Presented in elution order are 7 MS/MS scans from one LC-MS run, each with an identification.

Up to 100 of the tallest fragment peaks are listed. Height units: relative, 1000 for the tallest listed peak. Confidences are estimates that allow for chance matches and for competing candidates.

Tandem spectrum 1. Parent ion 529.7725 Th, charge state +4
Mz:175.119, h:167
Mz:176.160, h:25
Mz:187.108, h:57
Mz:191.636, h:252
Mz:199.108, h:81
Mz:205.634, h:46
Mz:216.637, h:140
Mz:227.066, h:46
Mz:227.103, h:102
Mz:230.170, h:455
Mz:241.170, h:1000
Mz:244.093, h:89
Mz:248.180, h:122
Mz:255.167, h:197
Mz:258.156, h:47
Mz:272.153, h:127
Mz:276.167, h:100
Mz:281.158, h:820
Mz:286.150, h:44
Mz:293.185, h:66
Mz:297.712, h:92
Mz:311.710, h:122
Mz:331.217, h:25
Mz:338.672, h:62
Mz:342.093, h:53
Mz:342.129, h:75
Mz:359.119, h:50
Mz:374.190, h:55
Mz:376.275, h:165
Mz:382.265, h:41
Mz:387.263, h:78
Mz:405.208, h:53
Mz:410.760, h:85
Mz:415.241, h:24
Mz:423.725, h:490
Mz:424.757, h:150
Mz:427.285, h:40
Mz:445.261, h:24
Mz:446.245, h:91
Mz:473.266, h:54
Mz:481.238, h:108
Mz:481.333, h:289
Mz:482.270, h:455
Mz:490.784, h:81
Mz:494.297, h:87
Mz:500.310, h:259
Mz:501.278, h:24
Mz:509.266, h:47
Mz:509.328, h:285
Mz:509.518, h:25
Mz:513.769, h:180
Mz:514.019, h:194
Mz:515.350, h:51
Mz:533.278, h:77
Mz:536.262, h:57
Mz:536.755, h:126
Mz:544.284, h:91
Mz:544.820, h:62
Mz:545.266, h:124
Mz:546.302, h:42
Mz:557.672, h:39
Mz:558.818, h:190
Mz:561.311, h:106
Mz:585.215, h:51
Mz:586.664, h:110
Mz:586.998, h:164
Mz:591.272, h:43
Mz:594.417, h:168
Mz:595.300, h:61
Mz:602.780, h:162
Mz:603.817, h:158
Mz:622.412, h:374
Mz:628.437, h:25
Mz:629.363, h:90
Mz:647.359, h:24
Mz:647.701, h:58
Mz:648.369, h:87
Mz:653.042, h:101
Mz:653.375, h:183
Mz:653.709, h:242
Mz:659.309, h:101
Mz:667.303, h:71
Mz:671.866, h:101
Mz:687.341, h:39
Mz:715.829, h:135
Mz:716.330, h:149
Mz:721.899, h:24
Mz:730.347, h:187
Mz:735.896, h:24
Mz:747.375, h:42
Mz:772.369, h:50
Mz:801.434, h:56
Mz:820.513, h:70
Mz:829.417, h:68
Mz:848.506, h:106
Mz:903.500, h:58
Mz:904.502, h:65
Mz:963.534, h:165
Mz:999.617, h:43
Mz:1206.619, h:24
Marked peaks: y1 (175.119) | y3^2 (216.637) | whole tag (230.170) | y2-18 (258.156) | y4-18^2 (272.153) | y2 (276.167) | y4^2 (281.158) | y5^2 (338.672) | internal PED (342.129) | internal DQD (359.119) | y6^2 (374.190) | y3-17 (415.241) | y7^2 (423.725) | y8^2 (481.238) | b3-64 (509.328) | parent-64^4 (513.769) | parent-64^4+i (514.019) | y9-18^2 (536.262) | y9-17^2 (536.755) | y4-17 (544.284) | y9^2 (545.266) | y4 (561.311) | internal PEDQD (585.215) | y10^2 (602.780) | b4-64 (622.412) | y5-17 (659.309) | y11^2 (667.303) | y12^2 (715.829) | y12^2+i (716.330) | y6-17 (730.347) | y6 (747.375) | y13^2 (772.369) | y7-17 (829.417) | b6-64 (848.506) | b7-64 (963.534) | b9-64 (1206.619)
Sequence: (+229.16)-M(+15.99)PVLPEDQDVADERTR
Confidence: 0.90
Also possible: none
Theoretical neutral mass: 2115.0469 Da
Precursor mass error: +6.6 ppm
Observed mass: 2115.061 Da

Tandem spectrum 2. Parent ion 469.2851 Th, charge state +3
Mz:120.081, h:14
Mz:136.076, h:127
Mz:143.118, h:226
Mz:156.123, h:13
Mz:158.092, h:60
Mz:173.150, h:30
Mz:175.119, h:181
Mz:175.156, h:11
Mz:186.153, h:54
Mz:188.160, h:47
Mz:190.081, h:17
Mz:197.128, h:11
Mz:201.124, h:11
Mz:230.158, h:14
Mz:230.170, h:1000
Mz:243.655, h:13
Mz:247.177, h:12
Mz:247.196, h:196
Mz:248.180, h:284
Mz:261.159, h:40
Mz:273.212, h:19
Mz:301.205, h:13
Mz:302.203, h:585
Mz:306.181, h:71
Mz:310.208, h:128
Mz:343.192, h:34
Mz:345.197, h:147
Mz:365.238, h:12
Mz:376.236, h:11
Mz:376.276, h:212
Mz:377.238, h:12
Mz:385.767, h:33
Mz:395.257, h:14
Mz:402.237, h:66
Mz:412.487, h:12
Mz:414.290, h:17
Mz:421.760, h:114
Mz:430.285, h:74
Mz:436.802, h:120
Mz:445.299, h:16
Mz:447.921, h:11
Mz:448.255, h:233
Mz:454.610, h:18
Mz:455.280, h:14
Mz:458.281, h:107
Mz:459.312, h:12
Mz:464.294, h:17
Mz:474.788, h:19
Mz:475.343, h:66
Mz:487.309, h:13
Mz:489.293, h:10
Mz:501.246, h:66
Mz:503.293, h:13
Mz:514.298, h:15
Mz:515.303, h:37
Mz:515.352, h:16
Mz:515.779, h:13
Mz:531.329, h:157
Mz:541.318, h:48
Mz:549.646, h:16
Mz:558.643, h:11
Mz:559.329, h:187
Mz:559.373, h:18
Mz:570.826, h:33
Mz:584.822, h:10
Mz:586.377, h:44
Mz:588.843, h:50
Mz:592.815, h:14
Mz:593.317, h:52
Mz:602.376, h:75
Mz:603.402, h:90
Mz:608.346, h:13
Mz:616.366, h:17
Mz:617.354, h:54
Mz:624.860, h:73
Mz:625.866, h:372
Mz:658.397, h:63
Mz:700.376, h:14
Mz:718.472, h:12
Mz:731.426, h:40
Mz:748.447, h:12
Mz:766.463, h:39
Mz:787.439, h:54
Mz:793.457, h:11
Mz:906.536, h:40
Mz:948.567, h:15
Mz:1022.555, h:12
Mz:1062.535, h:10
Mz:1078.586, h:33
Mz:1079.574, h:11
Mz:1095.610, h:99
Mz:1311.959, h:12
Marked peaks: y1-17 (158.092) | y1 (175.119) | whole tag (230.170) | y3-18^2 (301.205) | y3^2 (310.208) | b1 (345.197) | a2 (430.285) | b2 (458.281) | y6^2 (474.788) | y2-17 (515.352) | y7^2 (531.329) | b3-18 (541.318) | b3 (559.329) | y3-17 (602.376) | b7^2 (616.366) | b4 (658.397) | y4-17 (731.426) | y4 (748.447) | b5 (787.439) | y6 (948.567)
Sequence: (+229.16)-DITVESK(+229.16)R
Confidence: 0.99
Also possible: none
Theoretical neutral mass: 1404.8342 Da
Precursor mass error: -0.5 ppm
Observed mass: 1404.833 Da

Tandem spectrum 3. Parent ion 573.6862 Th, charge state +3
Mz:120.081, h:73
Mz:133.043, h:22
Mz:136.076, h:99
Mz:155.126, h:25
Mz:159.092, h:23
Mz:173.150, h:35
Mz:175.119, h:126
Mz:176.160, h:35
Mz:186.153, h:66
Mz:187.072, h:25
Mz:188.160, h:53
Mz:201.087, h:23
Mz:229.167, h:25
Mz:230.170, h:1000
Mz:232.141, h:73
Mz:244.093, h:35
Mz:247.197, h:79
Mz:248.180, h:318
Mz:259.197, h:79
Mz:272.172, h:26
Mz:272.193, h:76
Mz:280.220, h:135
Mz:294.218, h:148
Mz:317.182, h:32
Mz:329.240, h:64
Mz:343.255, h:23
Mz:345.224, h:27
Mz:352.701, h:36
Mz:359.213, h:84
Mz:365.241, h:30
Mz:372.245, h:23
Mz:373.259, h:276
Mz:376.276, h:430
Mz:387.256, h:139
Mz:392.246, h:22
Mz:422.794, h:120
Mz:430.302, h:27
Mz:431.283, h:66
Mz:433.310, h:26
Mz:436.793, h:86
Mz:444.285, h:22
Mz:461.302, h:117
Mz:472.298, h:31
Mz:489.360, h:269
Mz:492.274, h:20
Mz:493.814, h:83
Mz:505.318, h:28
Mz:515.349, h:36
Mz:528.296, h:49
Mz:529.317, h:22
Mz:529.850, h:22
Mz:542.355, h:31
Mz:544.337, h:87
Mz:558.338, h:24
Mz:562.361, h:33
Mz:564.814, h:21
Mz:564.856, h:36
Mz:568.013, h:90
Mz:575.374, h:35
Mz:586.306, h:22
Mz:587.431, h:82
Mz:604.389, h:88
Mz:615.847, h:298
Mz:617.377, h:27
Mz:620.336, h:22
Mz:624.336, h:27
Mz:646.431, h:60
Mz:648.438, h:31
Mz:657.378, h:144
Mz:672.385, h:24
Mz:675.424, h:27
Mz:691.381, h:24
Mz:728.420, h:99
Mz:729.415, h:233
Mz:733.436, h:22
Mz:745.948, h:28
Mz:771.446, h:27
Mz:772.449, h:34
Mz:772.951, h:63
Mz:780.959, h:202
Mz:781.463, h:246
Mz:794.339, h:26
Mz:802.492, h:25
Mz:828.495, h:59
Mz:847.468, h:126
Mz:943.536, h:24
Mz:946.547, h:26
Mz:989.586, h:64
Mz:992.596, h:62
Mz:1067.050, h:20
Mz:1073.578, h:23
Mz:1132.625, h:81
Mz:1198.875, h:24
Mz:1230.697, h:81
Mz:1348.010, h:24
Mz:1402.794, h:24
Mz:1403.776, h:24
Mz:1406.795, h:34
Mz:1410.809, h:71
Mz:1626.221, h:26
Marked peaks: Imm-W (159.092) | whole tag (230.170) | b1^2 (294.218) | y1 (376.276) | b2^2 (387.256) | b3^2 (436.793) | y2 (489.360) | b4^2 (493.814) | b5^2 (558.338) | parent-17^3 (568.013) | b1 (587.431) | y3 (604.389) | b6^2 (615.847) | b7^2 (672.385) | y4 (733.436) | y5 (847.468) | y6 (946.547) | y7 (1132.625) | b6 (1230.697)
Sequence: (+229.16)-K(+229.16)WVNEDLK(+229.16)
Confidence: 0.99
Also possible: none
Theoretical neutral mass: 1718.0335 Da
Precursor mass error: +1.9 ppm
Observed mass: 1718.037 Da

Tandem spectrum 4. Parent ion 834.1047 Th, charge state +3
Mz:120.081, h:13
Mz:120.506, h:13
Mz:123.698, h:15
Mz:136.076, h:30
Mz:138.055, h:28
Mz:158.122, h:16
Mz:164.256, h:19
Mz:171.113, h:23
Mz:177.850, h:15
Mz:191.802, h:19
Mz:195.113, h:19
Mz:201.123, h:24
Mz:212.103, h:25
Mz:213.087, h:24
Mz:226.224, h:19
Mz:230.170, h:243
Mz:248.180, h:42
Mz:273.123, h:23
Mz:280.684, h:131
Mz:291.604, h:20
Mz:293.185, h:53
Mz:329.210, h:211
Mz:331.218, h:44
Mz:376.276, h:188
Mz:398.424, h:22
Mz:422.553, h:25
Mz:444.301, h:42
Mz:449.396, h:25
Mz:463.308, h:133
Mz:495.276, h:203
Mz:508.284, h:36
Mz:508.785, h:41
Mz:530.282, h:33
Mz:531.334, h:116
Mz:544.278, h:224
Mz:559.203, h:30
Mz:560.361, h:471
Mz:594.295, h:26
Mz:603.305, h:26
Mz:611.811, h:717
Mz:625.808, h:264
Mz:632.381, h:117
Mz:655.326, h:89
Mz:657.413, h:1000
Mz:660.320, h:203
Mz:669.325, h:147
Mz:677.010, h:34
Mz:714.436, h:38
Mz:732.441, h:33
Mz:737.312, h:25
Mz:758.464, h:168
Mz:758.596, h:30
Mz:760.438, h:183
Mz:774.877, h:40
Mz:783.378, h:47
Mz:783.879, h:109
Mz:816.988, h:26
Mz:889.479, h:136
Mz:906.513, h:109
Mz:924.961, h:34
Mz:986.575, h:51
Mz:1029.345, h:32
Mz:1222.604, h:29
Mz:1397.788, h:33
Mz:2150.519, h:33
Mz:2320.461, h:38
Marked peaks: Imm-Y (136.076) | internal PP (195.113) | internal LS (201.123) | whole tag (230.170) | y3^2 (280.684) | y4^2 (329.210) | b1 (331.218) | y1 (376.276) | b2 (444.301) | y2 (463.308) | b3 (531.334) | y3 (560.361) | b4 (632.381) | y4 (657.413) | a5 (732.441) | y5 (758.464) | b5 (760.438) | b6 (889.479) | y7 (986.575)
Sequence: (+229.16)-TLSTQEM(+15.99)DYSLDITPPSK(+229.16)
Confidence: 0.99
Also possible: none
Theoretical neutral mass: 2499.2820 Da
Precursor mass error: +4.1 ppm
Observed mass: 2499.292 Da

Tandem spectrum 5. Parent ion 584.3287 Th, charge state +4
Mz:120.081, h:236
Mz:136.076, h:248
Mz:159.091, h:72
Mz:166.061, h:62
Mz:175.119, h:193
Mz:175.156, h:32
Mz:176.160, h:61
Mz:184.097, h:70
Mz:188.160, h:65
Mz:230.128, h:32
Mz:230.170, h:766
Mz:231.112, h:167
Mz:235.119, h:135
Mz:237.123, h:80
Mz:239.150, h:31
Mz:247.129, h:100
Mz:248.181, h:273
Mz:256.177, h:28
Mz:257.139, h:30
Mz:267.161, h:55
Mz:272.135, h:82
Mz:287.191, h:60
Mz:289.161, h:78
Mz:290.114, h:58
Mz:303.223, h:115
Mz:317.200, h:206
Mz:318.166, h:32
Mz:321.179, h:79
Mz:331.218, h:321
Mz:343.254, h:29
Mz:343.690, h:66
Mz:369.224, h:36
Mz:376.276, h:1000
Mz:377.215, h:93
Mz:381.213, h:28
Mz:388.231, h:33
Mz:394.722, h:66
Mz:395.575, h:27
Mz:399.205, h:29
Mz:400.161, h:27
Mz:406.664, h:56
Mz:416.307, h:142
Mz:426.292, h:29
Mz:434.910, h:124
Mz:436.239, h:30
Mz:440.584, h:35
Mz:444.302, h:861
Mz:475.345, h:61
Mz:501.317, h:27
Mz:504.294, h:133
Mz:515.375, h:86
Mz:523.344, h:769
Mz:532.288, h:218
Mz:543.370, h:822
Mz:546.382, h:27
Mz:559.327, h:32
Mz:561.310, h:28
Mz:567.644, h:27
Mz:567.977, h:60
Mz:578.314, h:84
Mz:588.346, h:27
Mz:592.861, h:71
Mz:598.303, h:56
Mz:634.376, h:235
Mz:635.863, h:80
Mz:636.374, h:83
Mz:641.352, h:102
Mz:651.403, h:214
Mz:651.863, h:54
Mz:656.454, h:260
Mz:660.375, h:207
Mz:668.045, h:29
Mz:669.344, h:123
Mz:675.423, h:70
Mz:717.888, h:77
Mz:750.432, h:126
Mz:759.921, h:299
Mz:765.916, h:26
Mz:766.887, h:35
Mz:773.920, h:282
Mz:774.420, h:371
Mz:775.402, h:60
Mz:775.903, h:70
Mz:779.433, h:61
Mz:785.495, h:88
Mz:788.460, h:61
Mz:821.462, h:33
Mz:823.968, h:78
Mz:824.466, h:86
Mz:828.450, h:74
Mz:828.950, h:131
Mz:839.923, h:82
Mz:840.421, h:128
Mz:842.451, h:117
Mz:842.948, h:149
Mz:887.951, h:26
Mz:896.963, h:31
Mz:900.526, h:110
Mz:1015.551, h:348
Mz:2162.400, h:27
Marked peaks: Imm-F (120.081) | whole tag (230.170) | internal VR (256.177) | a1 (303.223) | b1 (331.218) | y1 (376.276) | a2 (416.307) | b2-18 (426.292) | y8^3 (440.584) | b2 (444.302) | a3 (515.375) | y2 (523.344) | internal VRFE (532.288) | b3 (543.370) | y3-17 (634.376) | b9^2 (635.863) | y3 (651.403) | y8-17^2 (651.863) | b4 (656.454) | y8^2 (660.375) | y9^2 (717.888) | y10-17^2 (766.887) | b11^2 (773.920) | b11^2+i (774.420) | y10^2 (775.402) | y10^2+i (775.903) | b5 (785.495) | y4 (788.460) | y11^2 (839.923) | y11^2+i (840.421) | b12^2 (842.451) | b12^2+i (842.948) | y12-17^2 (887.951) | b6 (900.526) | b7 (1015.551)
Sequence: (+229.16)-TLVIEDDVRFEHQFK(+229.16)
Confidence: 0.99
Also possible: none
Theoretical neutral mass: 2333.2785 Da
Precursor mass error: +3.1 ppm
Observed mass: 2333.286 Da

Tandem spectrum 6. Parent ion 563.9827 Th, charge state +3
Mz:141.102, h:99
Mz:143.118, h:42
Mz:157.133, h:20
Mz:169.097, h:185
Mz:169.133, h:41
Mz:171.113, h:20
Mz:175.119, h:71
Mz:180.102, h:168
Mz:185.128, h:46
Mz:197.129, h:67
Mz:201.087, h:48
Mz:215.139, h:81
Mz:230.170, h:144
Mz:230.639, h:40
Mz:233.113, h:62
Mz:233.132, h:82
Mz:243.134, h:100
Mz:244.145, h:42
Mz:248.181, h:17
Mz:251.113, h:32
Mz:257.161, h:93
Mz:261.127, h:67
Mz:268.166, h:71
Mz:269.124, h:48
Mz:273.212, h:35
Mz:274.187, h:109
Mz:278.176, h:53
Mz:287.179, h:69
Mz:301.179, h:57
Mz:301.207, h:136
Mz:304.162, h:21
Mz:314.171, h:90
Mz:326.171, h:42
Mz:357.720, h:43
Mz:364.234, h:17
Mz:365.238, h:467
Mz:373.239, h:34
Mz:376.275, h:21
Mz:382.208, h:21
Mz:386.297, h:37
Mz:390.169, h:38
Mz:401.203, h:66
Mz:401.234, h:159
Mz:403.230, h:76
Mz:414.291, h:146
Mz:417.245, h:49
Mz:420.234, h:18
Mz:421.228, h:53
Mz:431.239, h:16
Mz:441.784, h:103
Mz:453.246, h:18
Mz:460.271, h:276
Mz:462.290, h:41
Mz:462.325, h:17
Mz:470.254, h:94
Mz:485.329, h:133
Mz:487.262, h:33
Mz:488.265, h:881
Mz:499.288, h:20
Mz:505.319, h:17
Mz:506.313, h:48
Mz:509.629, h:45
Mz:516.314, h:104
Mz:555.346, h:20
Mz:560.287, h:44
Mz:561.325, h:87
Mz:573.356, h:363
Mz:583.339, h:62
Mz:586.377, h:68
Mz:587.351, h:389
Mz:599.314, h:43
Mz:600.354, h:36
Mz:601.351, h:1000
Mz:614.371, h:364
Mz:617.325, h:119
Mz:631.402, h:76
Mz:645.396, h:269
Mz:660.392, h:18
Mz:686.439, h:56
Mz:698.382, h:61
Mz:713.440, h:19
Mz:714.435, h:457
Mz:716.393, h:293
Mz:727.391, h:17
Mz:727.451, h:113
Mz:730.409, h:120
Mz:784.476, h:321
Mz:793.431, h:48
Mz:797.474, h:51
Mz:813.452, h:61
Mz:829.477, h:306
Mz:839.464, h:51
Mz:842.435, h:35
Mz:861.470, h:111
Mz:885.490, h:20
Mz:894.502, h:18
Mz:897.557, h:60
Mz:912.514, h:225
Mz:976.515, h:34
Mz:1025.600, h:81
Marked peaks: internal AL-28 (157.133) | internal AL (185.128) | internal EA (201.087) | internal LE-28 (215.139) | whole tag (230.170) | internal IM(+15.99)-28 (233.132) | internal LE (243.134) | y2-17 (257.161) | internal IM(+15.99) (261.127) | y2 (274.187) | internal LEA (314.171) | a2 (373.239) | internal M(+15.99)LE (390.169) | b2 (401.234) | y3 (403.230) | a3 (460.271) | b3-18 (470.254) | b3 (488.265) | y4-17 (499.288) | y4 (516.314) | a4 (573.356) | b4-18 (583.339) | y5 (587.351) | b4 (601.351) | a5 (686.439) | y6-18 (698.382) | b5 (714.435) | y6 (716.393) | b6-64 (797.474) | y7 (829.477) | b6 (861.470) | y8-64 (912.514) | y8 (976.515) | y9-64 (1025.600)
Sequence: (+229.16)-GNSIIM(+15.99)LEALERV
Confidence: 0.99
Also possible: none
Theoretical neutral mass: 1688.9334 Da
Precursor mass error: -4.2 ppm
Observed mass: 1688.926 Da

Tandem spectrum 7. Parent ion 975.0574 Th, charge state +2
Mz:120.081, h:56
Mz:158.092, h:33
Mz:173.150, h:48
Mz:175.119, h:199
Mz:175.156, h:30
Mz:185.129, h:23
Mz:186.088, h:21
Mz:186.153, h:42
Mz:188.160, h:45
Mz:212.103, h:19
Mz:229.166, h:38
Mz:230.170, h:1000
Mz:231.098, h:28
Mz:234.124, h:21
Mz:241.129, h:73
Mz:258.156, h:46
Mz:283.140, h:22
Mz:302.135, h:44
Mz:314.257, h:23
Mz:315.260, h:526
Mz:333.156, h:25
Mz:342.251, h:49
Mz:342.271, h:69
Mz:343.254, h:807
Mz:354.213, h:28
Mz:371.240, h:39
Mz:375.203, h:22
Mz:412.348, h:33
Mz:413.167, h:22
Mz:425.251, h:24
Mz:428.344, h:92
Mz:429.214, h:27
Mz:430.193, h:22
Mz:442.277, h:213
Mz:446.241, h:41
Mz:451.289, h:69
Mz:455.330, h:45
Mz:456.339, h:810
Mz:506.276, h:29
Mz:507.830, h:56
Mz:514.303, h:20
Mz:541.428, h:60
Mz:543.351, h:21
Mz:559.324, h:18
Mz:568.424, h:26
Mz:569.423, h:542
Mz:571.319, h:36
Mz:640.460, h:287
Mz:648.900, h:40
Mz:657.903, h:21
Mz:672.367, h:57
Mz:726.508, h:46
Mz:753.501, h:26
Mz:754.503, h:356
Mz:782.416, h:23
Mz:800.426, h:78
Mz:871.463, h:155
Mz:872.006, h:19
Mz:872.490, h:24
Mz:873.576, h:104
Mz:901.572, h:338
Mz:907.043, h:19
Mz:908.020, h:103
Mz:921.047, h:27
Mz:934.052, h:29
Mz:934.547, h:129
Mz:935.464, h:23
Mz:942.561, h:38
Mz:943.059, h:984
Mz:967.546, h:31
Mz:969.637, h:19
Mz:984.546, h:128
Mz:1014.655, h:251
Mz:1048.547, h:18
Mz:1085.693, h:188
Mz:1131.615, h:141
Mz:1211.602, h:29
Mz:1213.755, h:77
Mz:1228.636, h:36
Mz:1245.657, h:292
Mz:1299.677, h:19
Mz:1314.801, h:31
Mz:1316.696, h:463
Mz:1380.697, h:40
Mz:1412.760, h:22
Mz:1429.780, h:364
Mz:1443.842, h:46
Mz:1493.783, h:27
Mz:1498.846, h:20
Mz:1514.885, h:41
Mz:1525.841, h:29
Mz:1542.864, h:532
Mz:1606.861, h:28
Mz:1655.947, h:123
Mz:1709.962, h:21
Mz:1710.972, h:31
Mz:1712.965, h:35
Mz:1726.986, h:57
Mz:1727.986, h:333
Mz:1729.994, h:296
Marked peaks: Imm-F (120.081) | y1-17 (158.092) | y1 (175.119) | whole tag (230.170) | y2-64 (258.156) | internal TEA (302.135) | a1 (315.260) | internal ANF (333.156) | b1 (343.254) | y3-64 (371.240) | internal NFL (375.203) | a2 (428.344) | internal AQTE (430.193) | y4-64 (442.277) | internal LANF (446.241) | b2 (456.339) | y4 (506.276) | a3 (541.428) | b3 (569.423) | y5-64 (571.319) | b4 (640.460) | y6-64 (672.367) | a5 (726.508) | b5 (754.503) | y7-64 (800.426) | y8-64 (871.463) | a6 (873.576) | b6 (901.572) | y8 (935.464) | parent-64^2 (943.059) | y9-64 (984.546) | b7 (1014.655) | y9 (1048.547) | b8 (1085.693) | y10-64 (1131.615) | b9 (1213.755) | y11-64 (1245.657) | b10 (1314.801) | y12-64 (1316.696) | y12 (1380.697) | y13-64 (1429.780) | b11 (1443.842) | y13 (1493.783) | b12 (1514.885) | y14-64 (1542.864) | y14 (1606.861)
Sequence: (+229.16)-ILLANFLAQTEALM(+15.99)R
Confidence: 0.99
Also possible: none
Theoretical neutral mass: 1948.1019 Da
Precursor mass error: -0.8 ppm
Observed mass: 1948.100 Da

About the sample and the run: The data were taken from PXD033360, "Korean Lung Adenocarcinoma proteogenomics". Species: Homo sapiens. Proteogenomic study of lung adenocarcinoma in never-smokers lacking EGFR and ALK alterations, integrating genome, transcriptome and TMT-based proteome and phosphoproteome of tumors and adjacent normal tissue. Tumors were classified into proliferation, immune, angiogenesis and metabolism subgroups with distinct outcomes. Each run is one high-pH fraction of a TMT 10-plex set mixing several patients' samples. Sample details: material: lung tissue; clinical group: never-smoker lung adenocarcinoma without EGFR or ALK alteration; extract: tryptic peptides, high-pH reversed-phase fraction, global proteome; fraction: 16. Proteolysis: trypsin. Instrument: Q Exactive; fragmentation: HCD.